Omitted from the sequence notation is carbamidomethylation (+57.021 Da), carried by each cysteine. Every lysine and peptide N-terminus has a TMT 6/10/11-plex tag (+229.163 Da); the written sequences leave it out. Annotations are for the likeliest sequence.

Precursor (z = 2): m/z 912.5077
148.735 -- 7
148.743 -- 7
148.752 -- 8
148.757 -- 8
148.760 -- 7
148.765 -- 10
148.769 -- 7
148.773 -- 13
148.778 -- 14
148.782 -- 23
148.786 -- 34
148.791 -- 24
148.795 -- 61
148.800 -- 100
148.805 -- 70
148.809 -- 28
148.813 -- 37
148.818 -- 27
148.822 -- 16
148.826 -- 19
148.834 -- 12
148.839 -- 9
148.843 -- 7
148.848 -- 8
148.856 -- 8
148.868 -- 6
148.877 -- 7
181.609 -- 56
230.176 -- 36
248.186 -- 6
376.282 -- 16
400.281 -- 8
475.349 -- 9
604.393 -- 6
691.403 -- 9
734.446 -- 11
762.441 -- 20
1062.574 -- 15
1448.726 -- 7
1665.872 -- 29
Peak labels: y1 = 376.282 | b2 = 400.281 | y2 = 475.349 | y3 = 604.393 | b5 = 691.403 | a6 = 734.446 | b6 = 762.441 | y7 = 1062.574 | b12 = 1448.726
Sequence: GLSFGAPTEMEVK (probable, 90%)
Modified residues: only the fixed ones; Molecular formula: C76[13C]8H136N16[15N]2O24S; Calculated mass: 1822.9905 Da; Precursor error: +5.7 ppm; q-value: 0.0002; Protein match: Glutamate-1-semialdehyde 2,1-aminomutase (hemL, Q8X4V5); Position in protein: 82-94; Protein's organism: Escherichia coli; Precursor neutral mass: 1823.001 Da; Order taken from the database: G1-L2, S3-G5, P7-M10

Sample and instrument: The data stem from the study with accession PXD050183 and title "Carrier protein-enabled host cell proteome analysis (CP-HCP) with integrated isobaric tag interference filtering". The material is from Escherichia coli. Sample conditions: strain: DH5-alpha; material: cell lysate digest; medium: LB broth. Protease for the digest: trypsin. MS instrument: Orbitrap Fusion | fragmentation: HCD.